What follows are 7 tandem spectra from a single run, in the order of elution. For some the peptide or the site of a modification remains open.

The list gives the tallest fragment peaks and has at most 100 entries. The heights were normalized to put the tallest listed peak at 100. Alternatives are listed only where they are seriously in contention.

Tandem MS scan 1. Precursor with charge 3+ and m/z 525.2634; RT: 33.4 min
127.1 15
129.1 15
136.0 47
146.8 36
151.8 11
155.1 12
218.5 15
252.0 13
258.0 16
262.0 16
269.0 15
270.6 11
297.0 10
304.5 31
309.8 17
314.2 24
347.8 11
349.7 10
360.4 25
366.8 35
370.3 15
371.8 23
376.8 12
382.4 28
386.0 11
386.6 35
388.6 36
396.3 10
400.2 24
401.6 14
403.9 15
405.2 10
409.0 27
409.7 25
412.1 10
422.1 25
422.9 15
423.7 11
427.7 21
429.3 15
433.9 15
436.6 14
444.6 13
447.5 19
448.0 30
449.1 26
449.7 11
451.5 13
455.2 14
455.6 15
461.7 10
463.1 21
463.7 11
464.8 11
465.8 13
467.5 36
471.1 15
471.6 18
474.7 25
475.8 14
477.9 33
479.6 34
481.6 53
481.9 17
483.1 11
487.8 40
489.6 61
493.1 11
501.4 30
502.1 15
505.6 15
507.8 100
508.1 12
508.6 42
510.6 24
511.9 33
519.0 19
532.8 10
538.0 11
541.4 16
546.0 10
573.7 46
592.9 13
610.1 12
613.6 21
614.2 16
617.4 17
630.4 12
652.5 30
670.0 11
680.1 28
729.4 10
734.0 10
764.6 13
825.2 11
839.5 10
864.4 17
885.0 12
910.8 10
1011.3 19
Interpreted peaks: 146.8: y1, 314.2: b4 or b7²⁺, 349.7: b8²⁺, 400.2: y3, 479.6: b10²⁺, 501.4: y4, 573.7: y10²⁺, 729.4: y6
Putative peptide: QGGANAQAM[Oxidation]LDTPRK (firm)
Chemical formula: C63H108N22O23S
Precursor error: +0.3 ppm
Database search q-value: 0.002
Residues whose order the peaks leave open: Q1-N5, A6-A8, P13-R14

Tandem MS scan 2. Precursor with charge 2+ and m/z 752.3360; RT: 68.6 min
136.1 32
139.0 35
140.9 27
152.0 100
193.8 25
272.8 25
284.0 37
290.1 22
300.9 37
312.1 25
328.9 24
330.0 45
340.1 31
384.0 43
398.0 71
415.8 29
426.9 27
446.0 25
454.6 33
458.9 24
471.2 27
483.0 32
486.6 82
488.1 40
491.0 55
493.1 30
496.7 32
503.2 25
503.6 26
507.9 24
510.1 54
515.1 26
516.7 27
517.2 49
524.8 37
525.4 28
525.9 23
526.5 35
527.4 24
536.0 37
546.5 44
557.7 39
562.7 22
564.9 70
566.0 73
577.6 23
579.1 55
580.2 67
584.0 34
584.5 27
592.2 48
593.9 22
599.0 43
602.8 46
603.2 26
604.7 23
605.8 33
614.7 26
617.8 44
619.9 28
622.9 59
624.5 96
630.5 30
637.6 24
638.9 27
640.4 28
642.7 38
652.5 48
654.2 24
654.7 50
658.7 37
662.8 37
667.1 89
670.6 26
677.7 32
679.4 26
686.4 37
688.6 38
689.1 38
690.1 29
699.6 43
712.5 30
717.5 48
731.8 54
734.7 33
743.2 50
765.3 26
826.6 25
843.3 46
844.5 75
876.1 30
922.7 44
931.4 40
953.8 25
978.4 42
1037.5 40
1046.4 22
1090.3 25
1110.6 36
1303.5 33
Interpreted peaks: 140.9: a2, 152.0: b2-NH3, 398.0: b4, 471.2: y5, 580.2: b6-NH3, 743.2: precursor-H2O²⁺, 978.4: y10
Putative peptide: [Gln->pyro-Glu]-QGNDQAAFAM[Oxidation]PAGAR (good)
Chemical formula: C62H94N20O22S
Precursor error: +0.1 ppm
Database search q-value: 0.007
Residues whose order the peaks leave open: Q1-D4, A6-M10, P11-R15

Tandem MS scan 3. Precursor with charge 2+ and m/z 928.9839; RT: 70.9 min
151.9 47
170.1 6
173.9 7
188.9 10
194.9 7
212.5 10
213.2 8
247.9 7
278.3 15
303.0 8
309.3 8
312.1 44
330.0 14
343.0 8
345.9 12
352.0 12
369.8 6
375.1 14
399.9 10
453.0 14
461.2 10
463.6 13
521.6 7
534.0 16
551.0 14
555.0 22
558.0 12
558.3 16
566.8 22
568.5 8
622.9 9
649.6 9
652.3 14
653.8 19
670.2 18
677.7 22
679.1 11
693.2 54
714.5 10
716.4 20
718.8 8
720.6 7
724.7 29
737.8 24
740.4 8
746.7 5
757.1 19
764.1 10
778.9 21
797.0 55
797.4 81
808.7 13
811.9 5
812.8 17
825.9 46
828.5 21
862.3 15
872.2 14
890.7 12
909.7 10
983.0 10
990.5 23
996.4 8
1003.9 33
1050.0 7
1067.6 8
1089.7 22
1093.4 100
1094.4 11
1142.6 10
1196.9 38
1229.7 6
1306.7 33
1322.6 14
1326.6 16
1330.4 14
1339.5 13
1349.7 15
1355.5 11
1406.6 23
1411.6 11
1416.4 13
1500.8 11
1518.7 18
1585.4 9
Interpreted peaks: 461.2: y5, 558.3: y6, 653.8: y15²⁺, 693.2: b7, 797.4: y9, 996.4: y11, 1093.4: y12, 1094.4: y12 13C, 1306.7: y15, 1518.7: y17
Putative peptide: [Gln->pyro-Glu]-QLNPDAAAPAKPAAPAGTGR (good)
Chemical formula: C80H129N25O26
Precursor error: -0.4 ppm
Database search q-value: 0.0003
Residues whose order the peaks leave open: Q1-N3, P4-D5, A10-K11, P12-A14, A16-R20

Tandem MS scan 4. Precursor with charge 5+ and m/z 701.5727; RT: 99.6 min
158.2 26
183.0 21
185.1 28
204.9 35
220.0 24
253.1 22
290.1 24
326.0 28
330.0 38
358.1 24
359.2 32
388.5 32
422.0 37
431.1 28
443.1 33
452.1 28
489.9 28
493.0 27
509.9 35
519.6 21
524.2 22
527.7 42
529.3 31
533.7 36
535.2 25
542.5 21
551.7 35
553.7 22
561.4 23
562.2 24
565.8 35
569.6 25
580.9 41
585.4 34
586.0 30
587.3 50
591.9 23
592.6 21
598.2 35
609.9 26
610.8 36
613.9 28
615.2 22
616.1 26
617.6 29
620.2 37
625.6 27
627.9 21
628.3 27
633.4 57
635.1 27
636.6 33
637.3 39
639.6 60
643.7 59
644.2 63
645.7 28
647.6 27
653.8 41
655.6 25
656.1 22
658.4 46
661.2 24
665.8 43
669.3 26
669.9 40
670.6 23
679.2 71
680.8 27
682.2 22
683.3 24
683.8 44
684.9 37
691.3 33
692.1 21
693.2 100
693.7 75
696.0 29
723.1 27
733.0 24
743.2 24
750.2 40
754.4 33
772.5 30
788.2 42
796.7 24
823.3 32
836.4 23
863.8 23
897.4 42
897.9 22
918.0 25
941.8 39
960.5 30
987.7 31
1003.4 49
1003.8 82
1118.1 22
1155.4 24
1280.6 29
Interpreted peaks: 358.1: y4, 542.5: y6, 587.3: b11²⁺, 592.6: y12²⁺, 628.3: b5, 637.3: y19³⁺ or y7-H2O, 644.2: b12²⁺, 655.6: y7, 750.2: b14²⁺, 754.4: y8, 897.4: y18²⁺, 1003.8: y20²⁺, 1280.6: y13
Putative peptide: RLDNETKTASGIVIPDNAAEKPDQGEVLAIGPGK (good)
Chemical formula: C150H251N43O53
Precursor error: +0.1 ppm
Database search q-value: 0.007
Residues whose order the peaks leave open: R1-E5, T6-G11, V13-I14, P15-D16, N17-K21, D23-E26, A29-I30, G31-K34

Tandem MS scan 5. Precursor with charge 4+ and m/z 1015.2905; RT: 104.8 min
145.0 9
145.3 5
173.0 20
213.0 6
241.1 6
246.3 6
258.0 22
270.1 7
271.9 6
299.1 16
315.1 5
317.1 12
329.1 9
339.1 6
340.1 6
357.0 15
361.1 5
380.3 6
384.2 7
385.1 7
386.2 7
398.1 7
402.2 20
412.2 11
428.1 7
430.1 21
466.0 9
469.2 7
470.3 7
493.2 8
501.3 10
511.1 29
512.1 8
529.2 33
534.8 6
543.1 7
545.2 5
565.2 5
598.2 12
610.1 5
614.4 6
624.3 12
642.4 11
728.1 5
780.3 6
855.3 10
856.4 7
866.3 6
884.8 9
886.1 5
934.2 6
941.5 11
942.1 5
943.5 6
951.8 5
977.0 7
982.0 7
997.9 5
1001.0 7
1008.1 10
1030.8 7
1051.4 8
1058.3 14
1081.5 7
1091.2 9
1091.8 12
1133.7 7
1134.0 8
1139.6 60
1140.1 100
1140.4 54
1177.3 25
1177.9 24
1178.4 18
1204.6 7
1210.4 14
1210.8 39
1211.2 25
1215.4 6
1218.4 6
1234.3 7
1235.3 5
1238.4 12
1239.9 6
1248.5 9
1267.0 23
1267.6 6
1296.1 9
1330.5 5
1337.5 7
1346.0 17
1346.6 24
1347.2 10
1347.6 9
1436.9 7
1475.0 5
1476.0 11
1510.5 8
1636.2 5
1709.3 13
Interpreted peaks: 145.0: a2, 173.0: b2, 246.3: y2, 299.1: b4-H2O, 317.1: b4, 361.1: y3, 402.2: a5, 412.2: b5-H2O, 430.1: b5, 501.3: a6, 511.1: b6-H2O, 512.1: b6-H2O 13C, 529.2: b6, 545.2: y5, 624.3: b7-H2O, 642.4: b7, 884.8: y17²⁺, 941.5: y18²⁺, 943.5: y9, 977.0: y19²⁺, 1058.3: b32³⁺, 1140.1: y33³⁺, 1177.3: y34³⁺, 1210.8: y35³⁺, 1267.0: y37³⁺, 1296.1: y38³⁺, 1346.6: y26²⁺, 1436.9: b29²⁺, 1475.0: y28²⁺, 1510.5: y29²⁺, 1709.3: y33²⁺
Putative peptide: TASGIVIPDNAAEKPDQGEVLAIGPGKKDDKGNNIALDVK (firm)
Chemical formula: C175H293N49O61
Precursor error: -0.1 ppm
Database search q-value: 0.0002
Residues whose order the peaks leave open: T1-A2, P8-A11, E13-K14, P15-L21, G24-D29, D30-K31, N33-I35, A36-L37, V39-K40

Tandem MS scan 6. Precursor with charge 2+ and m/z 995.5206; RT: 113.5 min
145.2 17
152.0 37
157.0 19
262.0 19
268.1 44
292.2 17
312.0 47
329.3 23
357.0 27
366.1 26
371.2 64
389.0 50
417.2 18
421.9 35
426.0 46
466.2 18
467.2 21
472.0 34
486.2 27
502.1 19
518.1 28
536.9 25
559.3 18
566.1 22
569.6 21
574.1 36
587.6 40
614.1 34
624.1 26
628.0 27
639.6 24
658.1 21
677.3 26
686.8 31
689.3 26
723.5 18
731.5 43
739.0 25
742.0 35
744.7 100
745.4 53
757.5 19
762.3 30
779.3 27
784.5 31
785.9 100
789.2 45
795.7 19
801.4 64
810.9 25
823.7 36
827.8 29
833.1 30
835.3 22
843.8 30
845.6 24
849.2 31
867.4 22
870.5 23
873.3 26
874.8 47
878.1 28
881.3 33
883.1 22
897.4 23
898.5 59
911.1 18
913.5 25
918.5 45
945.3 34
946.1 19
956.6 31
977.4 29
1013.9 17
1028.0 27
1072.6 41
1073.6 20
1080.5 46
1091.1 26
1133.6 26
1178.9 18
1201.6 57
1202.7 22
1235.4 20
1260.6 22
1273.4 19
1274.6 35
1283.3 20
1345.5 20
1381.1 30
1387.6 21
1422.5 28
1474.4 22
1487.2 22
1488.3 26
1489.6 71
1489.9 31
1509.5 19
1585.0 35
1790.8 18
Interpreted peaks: 157.0: y1-H2O, 371.2: b4-H2O, 389.0: b4, 502.1: b5, 536.9: y9²⁺, 744.7: y13²⁺, 789.2: b8, 801.4: y14²⁺, 918.5: b9, 945.3: y17²⁺, 1072.6: y9, 1073.6: y9 13C, 1201.6: y10, 1202.7: y10 13C, 1260.6: b12, 1387.6: y12
Putative peptide: TGTEITDAEVDKTIDILR (firm)
Chemical formula: C84H144N22O33
Precursor error: +0.0 ppm
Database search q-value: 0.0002
Residues whose order the peaks leave open: G2-E4, D7-A8, V10-K12, T13-R18

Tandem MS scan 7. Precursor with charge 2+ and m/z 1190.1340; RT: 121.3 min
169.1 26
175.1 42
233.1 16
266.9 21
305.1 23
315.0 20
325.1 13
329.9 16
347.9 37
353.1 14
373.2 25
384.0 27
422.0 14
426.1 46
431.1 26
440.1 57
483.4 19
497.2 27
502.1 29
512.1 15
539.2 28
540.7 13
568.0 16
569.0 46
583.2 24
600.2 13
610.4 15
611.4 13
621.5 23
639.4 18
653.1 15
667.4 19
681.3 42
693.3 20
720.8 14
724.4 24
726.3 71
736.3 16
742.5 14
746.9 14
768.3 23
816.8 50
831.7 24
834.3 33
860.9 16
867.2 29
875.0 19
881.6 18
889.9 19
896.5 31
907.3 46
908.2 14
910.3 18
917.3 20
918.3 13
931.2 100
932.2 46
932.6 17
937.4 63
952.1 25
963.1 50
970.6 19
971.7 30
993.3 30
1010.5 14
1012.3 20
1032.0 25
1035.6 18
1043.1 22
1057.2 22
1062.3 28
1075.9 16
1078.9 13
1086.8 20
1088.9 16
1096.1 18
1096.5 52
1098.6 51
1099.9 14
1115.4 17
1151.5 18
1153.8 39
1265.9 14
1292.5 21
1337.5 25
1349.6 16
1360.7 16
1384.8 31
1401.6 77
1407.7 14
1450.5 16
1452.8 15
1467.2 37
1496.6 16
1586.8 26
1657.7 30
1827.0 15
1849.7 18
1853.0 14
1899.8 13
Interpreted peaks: 325.1: a4, 353.1: b4, 610.4: b7, 834.3: y8, 931.2: y9, 932.2: y9 13C, 1035.6: b12, 1115.4: y11, 1360.7: b15-NH3, 1401.6: y14, 1496.6: y15-H2O, 1827.0: y19, 1853.0: b21-NH3
Putative peptide: IAAPEAGIAALGTQLAPGPAVSKEM[Oxidation] (fair); or MIWPRGKTLGGSSAINGMVFTR (speculative)

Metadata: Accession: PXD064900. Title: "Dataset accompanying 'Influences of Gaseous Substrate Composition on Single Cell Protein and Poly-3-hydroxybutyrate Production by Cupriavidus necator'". The sample under study is from Cupriavidus necator H16. The sample: strain: H16 (ATCC 17699); material: cell pellet; medium: defined minimal medium DSM 55 modified. The digesting enzyme was trypsin. What were the spectra measured on? Orbitrap Fusion Lumos. Fragments were measured at unit resolution, so match them within 0.5 m/z.